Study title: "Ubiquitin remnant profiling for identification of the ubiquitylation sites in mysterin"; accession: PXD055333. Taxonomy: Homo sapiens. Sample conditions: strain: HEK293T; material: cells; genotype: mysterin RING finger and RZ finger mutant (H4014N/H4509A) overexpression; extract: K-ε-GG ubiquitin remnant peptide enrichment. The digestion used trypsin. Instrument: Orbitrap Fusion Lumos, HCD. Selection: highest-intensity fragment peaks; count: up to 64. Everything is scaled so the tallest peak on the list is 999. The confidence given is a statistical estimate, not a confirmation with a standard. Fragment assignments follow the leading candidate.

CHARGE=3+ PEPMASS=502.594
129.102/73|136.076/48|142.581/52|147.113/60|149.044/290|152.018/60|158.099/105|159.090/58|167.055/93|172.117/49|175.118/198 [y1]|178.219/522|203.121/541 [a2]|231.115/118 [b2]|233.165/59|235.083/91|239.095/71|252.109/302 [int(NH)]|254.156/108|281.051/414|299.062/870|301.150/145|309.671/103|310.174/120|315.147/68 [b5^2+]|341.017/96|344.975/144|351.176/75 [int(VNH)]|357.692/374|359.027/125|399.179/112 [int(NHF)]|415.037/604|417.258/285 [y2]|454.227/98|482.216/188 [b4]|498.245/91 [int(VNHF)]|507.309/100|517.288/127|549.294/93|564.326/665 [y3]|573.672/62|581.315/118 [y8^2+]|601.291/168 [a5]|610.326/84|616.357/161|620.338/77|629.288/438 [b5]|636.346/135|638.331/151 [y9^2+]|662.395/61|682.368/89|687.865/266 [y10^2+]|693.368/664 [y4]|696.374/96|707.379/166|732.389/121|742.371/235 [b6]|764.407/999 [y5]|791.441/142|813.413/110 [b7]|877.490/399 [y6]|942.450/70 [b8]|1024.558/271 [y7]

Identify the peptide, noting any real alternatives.
MVNHFIAEFK[+114.0429]R
Estimated confidence: 99%

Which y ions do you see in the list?
y1, y2, y3, y4, y5, y6, y7, y8, y9 and y10.

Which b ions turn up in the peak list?
b2, b4, b5, b6, b7 and b8.

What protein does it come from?
Heat shock cognate 71 kDa protein (HSPA8, P11142), residues 237 to 247.